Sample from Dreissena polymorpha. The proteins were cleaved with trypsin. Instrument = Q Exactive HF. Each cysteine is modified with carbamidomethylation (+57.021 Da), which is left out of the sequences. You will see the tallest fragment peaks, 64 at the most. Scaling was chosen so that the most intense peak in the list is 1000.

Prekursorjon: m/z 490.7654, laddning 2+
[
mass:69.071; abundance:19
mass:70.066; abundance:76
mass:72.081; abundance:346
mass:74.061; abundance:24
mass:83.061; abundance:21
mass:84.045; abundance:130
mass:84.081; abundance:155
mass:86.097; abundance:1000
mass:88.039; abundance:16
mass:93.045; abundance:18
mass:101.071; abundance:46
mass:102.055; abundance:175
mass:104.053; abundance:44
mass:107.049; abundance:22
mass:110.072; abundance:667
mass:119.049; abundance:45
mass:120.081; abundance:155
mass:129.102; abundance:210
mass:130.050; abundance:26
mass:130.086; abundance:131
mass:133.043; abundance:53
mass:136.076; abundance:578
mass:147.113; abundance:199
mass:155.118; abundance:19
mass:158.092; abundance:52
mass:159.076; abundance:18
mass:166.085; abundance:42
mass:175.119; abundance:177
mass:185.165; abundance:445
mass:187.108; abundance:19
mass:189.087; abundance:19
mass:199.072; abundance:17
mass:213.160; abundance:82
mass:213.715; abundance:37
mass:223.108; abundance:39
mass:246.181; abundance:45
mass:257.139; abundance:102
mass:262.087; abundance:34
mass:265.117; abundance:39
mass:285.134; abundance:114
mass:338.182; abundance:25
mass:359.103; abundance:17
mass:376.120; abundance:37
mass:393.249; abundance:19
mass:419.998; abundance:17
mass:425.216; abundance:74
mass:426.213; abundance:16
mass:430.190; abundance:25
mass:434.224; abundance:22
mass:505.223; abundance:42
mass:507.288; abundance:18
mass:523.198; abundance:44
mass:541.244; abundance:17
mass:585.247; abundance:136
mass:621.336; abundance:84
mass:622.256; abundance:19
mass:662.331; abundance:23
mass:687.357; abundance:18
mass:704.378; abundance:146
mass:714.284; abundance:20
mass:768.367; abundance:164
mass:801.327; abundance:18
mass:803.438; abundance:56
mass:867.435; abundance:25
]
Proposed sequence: IVM[Oxidation]NNFVK
Reliability: confident, 99%
Modified residues: oxidation on M3
Elemental formula: C44H73N11O12S
Monoisotopic mass: 979.5161 Da
Precursor error: +0.2 ppm
Explained intensity: 50%
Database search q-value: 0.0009
From protein: NTR domain-containing protein (DPMN_189344, A0A9D4DT03)
Residues: 136-143
Protein's organism: Dreissena polymorpha
Fragment ions:
86.10 imm. L/I
185.17 a2
72.08 imm. V
129.10 y1-H2O
147.11 y1
768.37 y6
84.08 imm. K-NH3
120.08 imm. F
130.09 y1-NH3
621.34 y5
213.16 b2
803.44 y7-CH4SO
246.18 y2
104.05 imm. M
523.20 int. M[Oxidation]NNF
262.09 int. M[Oxidation]N
867.44 y7
434.22 y7 2+
393.25 y3
507.29 y4